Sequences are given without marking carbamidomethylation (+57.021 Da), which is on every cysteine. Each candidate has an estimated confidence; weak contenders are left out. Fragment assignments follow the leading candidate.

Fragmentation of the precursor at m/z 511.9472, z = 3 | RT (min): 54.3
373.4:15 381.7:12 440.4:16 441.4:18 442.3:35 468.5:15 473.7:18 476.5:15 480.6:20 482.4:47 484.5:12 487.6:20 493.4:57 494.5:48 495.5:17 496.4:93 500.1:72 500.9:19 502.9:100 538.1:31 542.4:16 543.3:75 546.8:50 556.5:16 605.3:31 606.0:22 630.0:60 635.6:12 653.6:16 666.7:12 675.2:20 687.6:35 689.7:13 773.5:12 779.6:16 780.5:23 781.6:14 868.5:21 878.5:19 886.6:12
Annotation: 442.3 y4 | 543.3 y5 +T | 635.6 b6 | 878.5 b8 +EN | 496.4 b9++ +I | 546.8 b10++ +T
Possible identities:
1) R(+10)NPIGSENITGISR(+10), 0.65

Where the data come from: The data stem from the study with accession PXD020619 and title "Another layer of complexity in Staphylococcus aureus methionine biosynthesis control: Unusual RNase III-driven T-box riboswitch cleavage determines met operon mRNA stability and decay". The origin of the sample is Staphylococcus aureus subsp. aureus str. Newman. Cleaved with trypsin. The fragments were produced by CID. Fragment masses are of low resolution, good to about 0.5 m/z.